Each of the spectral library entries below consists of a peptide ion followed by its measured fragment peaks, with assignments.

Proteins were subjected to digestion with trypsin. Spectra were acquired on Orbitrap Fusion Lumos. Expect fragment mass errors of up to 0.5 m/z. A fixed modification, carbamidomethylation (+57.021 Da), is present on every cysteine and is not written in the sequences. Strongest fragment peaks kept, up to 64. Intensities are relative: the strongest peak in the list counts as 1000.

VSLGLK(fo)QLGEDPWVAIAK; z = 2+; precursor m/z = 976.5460
110.1=185
112.1=194
120.2=277
129.2=405 (y1-H2O)
136.2=249
147.1=409 (y1)
159.1=228
169.2=188
171.2=186
175.2=235
185.1=244
187.1=213 (b2)
201.2=265 (y2-NH3)
213.2=178
218.2=345 (y2)
243.2=182
258.2=224
269.1=240
270.2=200
272.2=193 (a3)
284.3=376
285.2=242
316.3=179
327.3=357
331.3=253 (y3)
339.2=198 (b4-H2O)
343.2=231
353.3=240
357.2=304 (b4)
360.2=180
371.2=386
383.3=260
398.2=634
399.2=283
402.3=703 (y4)
442.4=289 (a5)
454.3=214
455.3=196
470.3=283 (b5)
486.3=198
501.3=374 (y5)
511.3=386
514.4=247
527.3=216 (b10^2+)
567.3=306
568.4=193
569.3=187
605.3=224
608.4=230 (b6-H2O)
612.3=184
626.3=308 (b6)
633.3=180 (b12^2+)
638.5=179
651.4=235
652.4=287
655.2=198
754.5=292 (b7)
784.4=1000 (y7)
868.4=217
1085.6=593 (y10)
1183.6=247
1184.6=363
1198.8=293 (y11)
1326.8=192 (y12)
Certainty: 90%

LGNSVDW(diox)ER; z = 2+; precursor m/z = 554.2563
129.2=746
130.2=140
136.1=332
143.2=103 (a2)
147.2=293
155.2=72
171.2=253 (b2)
174.2=72
175.2=156 (y1)
183.2=72
200.2=80
202.1=95
242.2=80
244.2=151
245.2=111
285.3=171 (b3)
292.2=66
304.3=111 (y2)
310.3=448 (y4-H2O^2+)
313.2=82
315.3=85
327.2=59
343.3=69
354.2=92 (b4-H2O)
358.3=59
372.3=85 (b4)
423.3=174
426.3=141
429.3=58
437.9=59
460.4=145
480.3=69
486.3=69
488.9=74
505.2=132 (y3-NH3)
522.3=286 (y3)
536.5=87
537.3=62
545.8=676
551.4=103
557.3=163
637.3=1000 (y4)
638.3=78 (y4 13C)
664.4=114
668.4=118
670.4=61
685.4=236
736.4=603 (y5)
770.5=65
781.4=62
793.5=139
798.5=297
823.4=603 (y6)
824.4=57 (y6 13C)
833.4=88
908.5=405
920.4=86 (y7-NH3)
937.4=290 (y7)
961.5=85
977.4=237 (y8-NH3)
979.5=546
980.5=72
994.5=702 (y8)
995.5=74 (y8 13C)
Certainty: 90%